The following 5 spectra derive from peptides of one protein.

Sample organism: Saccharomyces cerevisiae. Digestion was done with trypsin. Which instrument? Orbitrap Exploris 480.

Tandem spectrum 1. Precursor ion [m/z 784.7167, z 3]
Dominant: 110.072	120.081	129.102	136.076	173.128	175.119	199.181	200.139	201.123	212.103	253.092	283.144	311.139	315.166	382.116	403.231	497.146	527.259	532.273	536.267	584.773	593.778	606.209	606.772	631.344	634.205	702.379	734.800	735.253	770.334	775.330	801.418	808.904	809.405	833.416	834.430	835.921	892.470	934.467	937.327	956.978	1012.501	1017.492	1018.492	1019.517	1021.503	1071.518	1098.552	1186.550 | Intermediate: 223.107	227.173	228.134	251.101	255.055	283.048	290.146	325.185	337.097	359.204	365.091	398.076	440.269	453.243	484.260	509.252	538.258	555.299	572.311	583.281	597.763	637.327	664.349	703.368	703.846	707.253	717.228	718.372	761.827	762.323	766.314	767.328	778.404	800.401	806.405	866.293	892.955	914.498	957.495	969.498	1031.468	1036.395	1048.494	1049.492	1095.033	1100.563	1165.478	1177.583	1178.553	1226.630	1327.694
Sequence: YFEEIDDLTKEDEATIHKR
Probability correct: 99%
Next best: none found
Peaks accounted for: imm H = 110.072, imm F = 120.081, imm Y = 136.076, y1 = 175.119, a2 = 283.144, b2 = 311.139, y3 = 440.269, y11²⁺ = 664.349, y13²⁺ = 778.404, y14²⁺ = 835.921, y15²⁺ = 892.470, y16²⁺ = 956.978, y8 = 969.498, y17-H2O²⁺ = 1012.501, y17²⁺ = 1021.503, y18²⁺ = 1095.033, y9 = 1098.552, y10 = 1226.630, y11 = 1327.694

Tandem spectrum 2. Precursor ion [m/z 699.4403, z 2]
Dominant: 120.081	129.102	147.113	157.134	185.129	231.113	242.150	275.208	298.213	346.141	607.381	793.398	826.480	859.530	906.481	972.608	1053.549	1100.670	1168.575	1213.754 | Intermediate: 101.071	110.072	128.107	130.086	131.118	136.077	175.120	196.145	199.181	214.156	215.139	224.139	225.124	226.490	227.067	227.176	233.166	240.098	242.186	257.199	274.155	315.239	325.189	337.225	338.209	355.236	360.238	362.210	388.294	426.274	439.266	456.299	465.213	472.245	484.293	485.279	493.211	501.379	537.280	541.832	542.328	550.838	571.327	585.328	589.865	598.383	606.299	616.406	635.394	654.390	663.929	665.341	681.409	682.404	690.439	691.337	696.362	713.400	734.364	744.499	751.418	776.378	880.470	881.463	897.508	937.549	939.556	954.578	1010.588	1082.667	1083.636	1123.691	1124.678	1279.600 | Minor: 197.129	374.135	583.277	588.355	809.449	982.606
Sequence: AILQLDKDLLKK
Probability correct: 99%
Next best: none found
Peaks accounted for: imm Q = 101.071, y1-H2O = 129.102, y1-NH3 = 130.086, y1 = 147.113, a2 = 157.134, b2 = 185.129, int. IL-CO = 199.181, int. LQ-CO = 214.156, int. IL = 227.176, int. LQ = 242.150, int. LK = 242.186, y2-H2O = 257.199, y2 = 275.208, b3 = 298.213, int. ILQ = 355.236, y3 = 388.294, b4 = 426.274, int. LDKD = 472.245, y4 = 501.379, y9-H2O²⁺ = 541.832, y9-NH3²⁺ = 542.328, y9²⁺ = 550.838, y10²⁺ = 607.381, y5 = 616.406, b6 = 654.390, y11²⁺ = 663.929, p-H2O²⁺ = 690.439, y6 = 744.499, y7 = 859.530, b8-NH3 = 880.470, b8 = 897.508, y8 = 972.608, b9 = 1010.588, y9-H2O = 1082.667, y9-NH3 = 1083.636, y9 = 1100.670, y10 = 1213.754

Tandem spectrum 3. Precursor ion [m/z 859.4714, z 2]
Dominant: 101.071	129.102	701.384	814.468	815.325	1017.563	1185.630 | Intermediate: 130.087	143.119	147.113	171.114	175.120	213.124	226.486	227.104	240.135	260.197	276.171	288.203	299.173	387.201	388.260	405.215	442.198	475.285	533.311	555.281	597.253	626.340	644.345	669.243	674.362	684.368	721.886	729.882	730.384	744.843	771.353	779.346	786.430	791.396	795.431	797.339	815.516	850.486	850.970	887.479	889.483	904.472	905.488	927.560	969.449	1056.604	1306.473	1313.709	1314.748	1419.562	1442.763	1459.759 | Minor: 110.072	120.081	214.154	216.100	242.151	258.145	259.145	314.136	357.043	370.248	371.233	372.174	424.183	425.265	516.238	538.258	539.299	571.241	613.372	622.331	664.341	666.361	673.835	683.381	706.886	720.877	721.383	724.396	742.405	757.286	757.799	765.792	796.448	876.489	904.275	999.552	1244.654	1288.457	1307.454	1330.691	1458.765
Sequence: KFEKEELLPESQLK
Probability correct: 99%
Next best: none found
Peaks accounted for: imm Q = 101.071, imm F = 120.081, y1-H2O = 129.102, y1-NH3 = 130.087, y1 = 147.113, int. QL-CO = 214.154, int. SQ = 216.100, int. PE = 227.104, int. EK-H2O = 240.135, int. QL = 242.151, int. EK = 258.145, b2-NH3 = 259.145, y2 = 260.197, b2 = 276.171, int. PES = 314.136, y3-H2O = 370.248, y3-NH3 = 371.233, int. EEL = 372.174, b3-H2O = 387.201, y3 = 388.260, b3 = 405.215, y4 = 475.285, b4 = 533.311, int. PESQL = 555.281, b10²⁺ = 622.331, b5-H2O = 644.345, y6-H2O = 683.381, y6-NH3 = 684.368, y6 = 701.384, b12-H2O²⁺ = 720.877, b12-H2O²⁺ M+1 = 721.383, y12²⁺ = 721.886, b12²⁺ = 729.882, b12²⁺ M+1 = 730.384, b13²⁺ = 786.430, b6 = 791.396, y13²⁺ = 795.431, y7-H2O = 796.448, y7 = 814.468, p-NH3²⁺ = 850.970, a7 = 876.489, b7 = 904.472, y8 = 927.560, b8-H2O = 999.552, b8 = 1017.563, y9 = 1056.604, y10 = 1185.630, y11 = 1313.709, b11 = 1330.691, y12 = 1442.763, b12 = 1458.765, b12 M+1 = 1459.759

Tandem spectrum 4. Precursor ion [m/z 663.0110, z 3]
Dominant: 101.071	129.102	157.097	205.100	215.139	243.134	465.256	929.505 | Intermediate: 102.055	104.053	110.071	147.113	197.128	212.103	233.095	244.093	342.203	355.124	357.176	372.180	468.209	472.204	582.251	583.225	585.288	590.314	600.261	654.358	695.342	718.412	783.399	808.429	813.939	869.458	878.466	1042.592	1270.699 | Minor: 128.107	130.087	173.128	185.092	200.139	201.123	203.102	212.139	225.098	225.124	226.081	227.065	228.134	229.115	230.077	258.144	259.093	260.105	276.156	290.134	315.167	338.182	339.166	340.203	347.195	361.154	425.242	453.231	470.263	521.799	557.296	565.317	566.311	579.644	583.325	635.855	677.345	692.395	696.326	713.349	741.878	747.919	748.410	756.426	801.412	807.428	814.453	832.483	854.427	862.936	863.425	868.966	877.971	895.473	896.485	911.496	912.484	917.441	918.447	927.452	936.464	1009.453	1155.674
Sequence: TMQDQLDLIPNKGSVAEK
Probability correct: 99%
Next best: none found
Peaks accounted for: imm Q = 101.071, imm E = 102.055, imm M = 104.053, y1-H2O = 129.102, y1-NH3 = 130.087, y1 = 147.113, a2 = 205.100, b2 = 233.095, y2-H2O = 258.144, y2 = 276.156, int. GSVA = 315.167, int. LDL = 342.203, y3 = 347.195, int. DQL = 357.176, b3 = 361.154, y9²⁺ = 465.256, int. QLDL = 470.263, int. DQLD = 472.204, y10²⁺ = 521.799, y6 = 590.314, y12²⁺ = 635.855, y13²⁺ = 692.395, y7 = 718.412, y14-NH3²⁺ = 747.919, y14²⁺ = 756.426, y15²⁺ = 813.939, y16-H2O²⁺ = 868.966, y16-NH3²⁺ = 869.458, y16²⁺ = 877.971, y16²⁺ M+1 = 878.466, y9-H2O = 911.496, y9-NH3 = 912.484, y9 = 929.505, y10 = 1042.592, y11 = 1155.674, y12 = 1270.699

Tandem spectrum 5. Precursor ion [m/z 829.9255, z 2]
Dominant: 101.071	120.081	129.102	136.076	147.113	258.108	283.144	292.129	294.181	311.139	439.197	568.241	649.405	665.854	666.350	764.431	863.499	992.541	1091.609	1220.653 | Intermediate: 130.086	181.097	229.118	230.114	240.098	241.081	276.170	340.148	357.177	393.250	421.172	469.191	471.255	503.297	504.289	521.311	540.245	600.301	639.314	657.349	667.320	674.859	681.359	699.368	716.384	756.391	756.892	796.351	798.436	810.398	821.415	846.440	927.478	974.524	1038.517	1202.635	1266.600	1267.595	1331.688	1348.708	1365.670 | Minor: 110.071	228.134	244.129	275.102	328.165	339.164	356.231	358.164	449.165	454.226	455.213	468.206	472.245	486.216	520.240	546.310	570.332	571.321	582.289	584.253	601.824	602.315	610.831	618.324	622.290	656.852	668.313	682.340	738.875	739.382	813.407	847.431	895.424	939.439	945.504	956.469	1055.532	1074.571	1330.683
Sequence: FYQEVEVDKQVFK
Probability correct: 99%
Next best: none found
Peaks accounted for: imm Q = 101.071, imm F = 120.081, y1-H2O = 129.102, y1-NH3 = 130.086, imm Y = 136.076, y1 = 147.113, int. QV = 228.134, int. EV = 229.118, int. QE-CO = 230.114, int. QE-H2O = 240.098, int. DK = 244.129, int. QE = 258.108, y2-H2O = 276.170, a2 = 283.144, int. YQ = 292.129, y2 = 294.181, b2 = 311.139, int. QEV-H2O = 339.164, int. EVE-H2O = 340.148, int. KQV = 356.231, int. QEV = 357.177, int. EVE = 358.164, y3 = 393.250, int. YQE = 421.172, b3 = 439.197, int. VDKQ = 471.255, int. QEVE = 486.216, y4-H2O = 503.297, int. YQEV = 520.240, y4 = 521.311, a4 = 540.245, y9²⁺ = 546.310, b4 = 568.241, y10-H2O²⁺ = 601.824, y10-NH3²⁺ = 602.315, y10²⁺ = 610.831, y5 = 649.405, y11-H2O²⁺ = 665.854, y11-NH3²⁺ = 666.350, y11²⁺ = 674.859, y12²⁺ = 756.391, y12²⁺ M+1 = 756.892, y6 = 764.431, b6 = 796.351, p-NH3²⁺ = 821.415, y7 = 863.499, b7 = 895.424, y8-H2O = 974.524, y8 = 992.541, y9 = 1091.609, y10-H2O = 1202.635, y10 = 1220.653, b10 = 1266.600, b10 M+1 = 1267.595, y11-NH3 = 1331.688, y11 = 1348.708, b11 = 1365.670

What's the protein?
DNA topoisomerase 1 (TOP1, P04786).

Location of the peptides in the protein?
FYQEVEVDKQVFK (463-475), TMQDQLDLIPNKGSVAEK (524-541), AILQLDKDLLKK (590-601), YFEEIDDLTKEDEATIHKR (605-623), KFEKEELLPESQLK (644-657).

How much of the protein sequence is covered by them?
They cover 76 of 769 residues (10%).